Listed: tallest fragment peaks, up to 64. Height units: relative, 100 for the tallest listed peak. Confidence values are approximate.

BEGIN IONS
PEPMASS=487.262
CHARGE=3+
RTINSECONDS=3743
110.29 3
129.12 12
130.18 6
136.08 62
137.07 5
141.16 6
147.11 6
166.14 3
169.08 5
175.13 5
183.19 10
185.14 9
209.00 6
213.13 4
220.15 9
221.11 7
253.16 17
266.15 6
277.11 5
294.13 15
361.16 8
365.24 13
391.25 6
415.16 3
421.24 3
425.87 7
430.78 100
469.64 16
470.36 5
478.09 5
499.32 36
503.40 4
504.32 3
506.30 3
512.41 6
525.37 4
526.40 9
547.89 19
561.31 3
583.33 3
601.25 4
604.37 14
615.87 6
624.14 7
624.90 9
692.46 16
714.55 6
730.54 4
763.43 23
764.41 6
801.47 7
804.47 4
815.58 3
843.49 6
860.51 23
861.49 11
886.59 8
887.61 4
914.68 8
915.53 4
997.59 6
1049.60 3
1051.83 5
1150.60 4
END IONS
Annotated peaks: 253.16 is y2; 294.13 is b2; 365.24 is b3; 183.19 is b3++; 425.87 is b7++; 997.59 is b8; 499.32 is b8++; 547.89 is b9++; 604.37 is b10++; 561.31 is b5-H2O; 129.12 is a1; 266.15 is a2; 110.29 is immonium H; 136.08 is immonium Y
Peptide call: [Carbamidomethyl]-VHALTDRFPIYA
ID confidence: 70%
Lower-ranked matches: none in contention
Precursor neutral mass: 1458.764 Da

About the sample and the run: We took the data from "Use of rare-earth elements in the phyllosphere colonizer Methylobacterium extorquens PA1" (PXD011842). Material from Methylorubrum extorquens PA1 was analysed. The sample: strain: PA1; material: bacterial cells. The peptides come from proteins digested with trypsin. MS instrument: Orbitrap Fusion | fragmentation: HCD. Low-resolution MS/MS; allow 0.5 m/z on fragment masses.